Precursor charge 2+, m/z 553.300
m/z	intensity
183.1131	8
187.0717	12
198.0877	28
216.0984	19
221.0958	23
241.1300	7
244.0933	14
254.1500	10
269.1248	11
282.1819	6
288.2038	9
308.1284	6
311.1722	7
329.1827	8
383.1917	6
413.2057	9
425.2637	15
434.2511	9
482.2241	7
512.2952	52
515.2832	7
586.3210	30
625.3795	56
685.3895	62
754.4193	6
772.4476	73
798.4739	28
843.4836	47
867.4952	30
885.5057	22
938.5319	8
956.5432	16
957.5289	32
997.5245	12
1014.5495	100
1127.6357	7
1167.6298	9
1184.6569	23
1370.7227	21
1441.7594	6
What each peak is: 685.3895 [b7]; 867.4952 [b9-H2O]; 586.3210 [b6]; 798.4739 [b8]; 221.0958 [y2]; 885.5057 [b9]; 956.5432 [b10]; 434.2511 [b9-H2O++]; 938.5319 [b10-H2O]; 515.2832 [b5]; 308.1284 [y3]
Candidate: KGESIAVLSAM [0.99]
Chemical formula: C47H84N12O16S
Explained intensity: 28%
Bonds covered: 6 of 10
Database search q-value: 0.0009
From protein: Pyruvate carboxylase 2 (PYC2, P32327)
Protein positions: 1125-1135

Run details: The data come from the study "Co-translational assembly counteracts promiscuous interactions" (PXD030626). Sample origin: Saccharomyces cerevisiae. Conditions of this sample: material: affinity pull-down eluate. Proteins were digested with trypsin. The instrument in this experiment was Orbitrap Fusion Lumos. The software merged each recognised isotope cluster into one peak at charge 1.